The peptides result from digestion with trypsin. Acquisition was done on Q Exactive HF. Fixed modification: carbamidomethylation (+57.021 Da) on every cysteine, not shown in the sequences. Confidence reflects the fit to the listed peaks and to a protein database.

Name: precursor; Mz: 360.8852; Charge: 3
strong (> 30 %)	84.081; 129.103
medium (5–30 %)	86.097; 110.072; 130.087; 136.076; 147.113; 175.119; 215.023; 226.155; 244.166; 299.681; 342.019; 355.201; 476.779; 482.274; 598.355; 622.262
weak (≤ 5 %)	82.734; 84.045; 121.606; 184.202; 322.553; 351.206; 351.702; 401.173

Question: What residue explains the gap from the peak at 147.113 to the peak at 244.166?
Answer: Between the peaks lies a gap of 97.053, matching proline (P), for which the residue mass is 97.053.

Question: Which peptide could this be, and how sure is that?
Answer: KPKEPKEPK (firm, 99%)

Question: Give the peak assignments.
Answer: 147.113 -> y1, 244.166 -> y2, 598.355 -> y5, 299.681 -> y5++, 476.779 -> y8++, 226.155 -> b2, 129.103 -> y1-H2O, 130.087 -> y1-NH3, 355.201 -> y3-H2O, 84.045 -> immonium E-H2O, 84.081 -> immonium K-NH3

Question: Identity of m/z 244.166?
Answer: The ion observed at m/z 244.166 is y2. It represents the last 2 residues (PK), charge 1+.

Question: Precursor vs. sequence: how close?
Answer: Computed m/z 360.8852, giving -0.1 ppm error.

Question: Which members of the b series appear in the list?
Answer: b2.